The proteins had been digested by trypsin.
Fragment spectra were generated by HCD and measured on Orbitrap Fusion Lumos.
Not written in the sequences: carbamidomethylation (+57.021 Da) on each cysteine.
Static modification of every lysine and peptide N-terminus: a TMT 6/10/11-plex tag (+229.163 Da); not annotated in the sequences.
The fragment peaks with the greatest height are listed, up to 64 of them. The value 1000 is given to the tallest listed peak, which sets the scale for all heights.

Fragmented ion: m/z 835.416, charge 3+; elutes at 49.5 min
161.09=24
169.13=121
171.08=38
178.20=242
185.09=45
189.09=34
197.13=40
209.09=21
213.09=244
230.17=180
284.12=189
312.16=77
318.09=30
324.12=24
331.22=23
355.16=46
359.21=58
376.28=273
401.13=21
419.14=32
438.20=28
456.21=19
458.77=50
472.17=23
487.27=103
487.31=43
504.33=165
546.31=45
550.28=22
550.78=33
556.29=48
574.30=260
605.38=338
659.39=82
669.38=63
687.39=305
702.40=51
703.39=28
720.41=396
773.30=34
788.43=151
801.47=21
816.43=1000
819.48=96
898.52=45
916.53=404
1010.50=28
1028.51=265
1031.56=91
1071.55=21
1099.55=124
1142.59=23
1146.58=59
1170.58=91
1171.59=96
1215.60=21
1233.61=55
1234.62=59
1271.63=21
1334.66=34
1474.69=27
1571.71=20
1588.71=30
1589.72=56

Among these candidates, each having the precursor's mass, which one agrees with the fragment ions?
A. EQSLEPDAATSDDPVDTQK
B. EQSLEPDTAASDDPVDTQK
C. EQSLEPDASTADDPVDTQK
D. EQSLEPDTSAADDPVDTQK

Answer: A, EQSLEPDAATSDDPVDTQK. Matches (b and y ions) = 21 for A, 18 for B, 17 for C and 16 for D.

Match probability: 99%
Peaks accounted for: 376.28 is y1 +K | 504.33 is y2 +Q | 605.38 is y3 +T | 720.41 is y4 +D | 819.48 is y5 +V | 916.53 is y6 +P | 458.77 is y6²⁺ | 1031.56 is y7 +D | 1146.58 is y8 +D | 1233.61 is y9 +S | 1334.66 is y10 +T | 359.21 is b1 +E | 487.27 is b2 +Q | 574.30 is b3 +S | 687.39 is b4 +L | 816.43 is b5 +E | 1028.51 is b7 +PD | 1099.55 is b8 +A | 1170.58 is b9 +A | 1271.63 is b10 +T | 1588.71 is b13 +SDD | 487.31 is y2-NH3 | 702.40 is y4-H2O | 703.39 is y4-NH3 | 801.47 is y5-H2O | 898.52 is y6-H2O | 1215.60 is y9-H2O | 556.29 is b3-H2O | 669.38 is b4-H2O | 1010.50 is b7-H2O | 331.22 is a1 | 546.31 is a3 | 659.39 is a4 | 788.43 is a5 | 1071.55 is a8 | 1142.59 is a9 | 161.09 is int(TS-CO) | 169.13 is int(PV-CO) | 171.08 is int(TS-H2O) | 185.09 is int(PD-CO) | 189.09 is int(TS) | 197.13 is int(PV) | 213.09 is int(PD) | 284.12 is int(PDA) | 312.16 is int(DPV) | 318.09 is int(SDD) | 355.16 is int(PDAA) | 419.14 is int(TSDD) | 456.21 is int(PDAAT) | 230.17 is tag ion | 1171.59 is b9 M+1 | 1234.62 is y9 M+1 | 1589.72 is b13 M+1